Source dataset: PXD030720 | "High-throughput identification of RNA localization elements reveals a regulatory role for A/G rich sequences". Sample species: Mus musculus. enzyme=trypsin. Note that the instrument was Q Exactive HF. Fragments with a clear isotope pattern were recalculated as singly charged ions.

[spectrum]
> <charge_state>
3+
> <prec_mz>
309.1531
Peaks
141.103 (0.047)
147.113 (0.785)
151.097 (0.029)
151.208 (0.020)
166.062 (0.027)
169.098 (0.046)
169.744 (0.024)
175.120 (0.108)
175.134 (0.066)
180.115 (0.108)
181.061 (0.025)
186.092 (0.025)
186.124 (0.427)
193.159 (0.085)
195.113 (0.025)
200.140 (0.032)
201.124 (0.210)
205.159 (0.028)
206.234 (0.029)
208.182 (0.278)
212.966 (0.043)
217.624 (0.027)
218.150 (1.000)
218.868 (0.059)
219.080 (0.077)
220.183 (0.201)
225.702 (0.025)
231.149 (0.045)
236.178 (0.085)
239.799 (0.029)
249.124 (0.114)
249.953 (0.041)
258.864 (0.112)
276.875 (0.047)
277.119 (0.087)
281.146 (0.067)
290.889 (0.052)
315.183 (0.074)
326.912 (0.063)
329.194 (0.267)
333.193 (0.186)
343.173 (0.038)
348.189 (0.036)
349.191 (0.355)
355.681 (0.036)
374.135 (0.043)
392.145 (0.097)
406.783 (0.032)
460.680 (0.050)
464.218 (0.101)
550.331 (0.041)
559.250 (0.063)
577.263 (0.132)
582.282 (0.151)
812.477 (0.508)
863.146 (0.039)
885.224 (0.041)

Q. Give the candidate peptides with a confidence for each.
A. GKFEDMAK, probability 0.99

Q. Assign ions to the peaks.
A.
147.113 → y1
169.098 → b2-NH3
186.124 → b2
200.140 → y2-H2O
201.124 → y2-NH3
218.150 → y2
249.124 → int. FE-CO
277.119 → int. FE
315.183 → b3-H2O
333.193 → b3
349.191 → y3
374.135 → int. FED-H2O
392.145 → int. FED
464.218 → y4
559.250 → b5-H2O
577.263 → b5

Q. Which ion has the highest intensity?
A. The peak at m/z 218.150 is the ion y2, which here means the last 2 residues (AK), charge 1+.

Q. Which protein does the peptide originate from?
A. High mobility group protein B1 (Hmgb1, P63158), residues 58 to 65 (other genes whose proteins hold it: 1).

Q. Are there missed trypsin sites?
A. 1, after K2.

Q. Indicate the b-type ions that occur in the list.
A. b2, b3 and b5.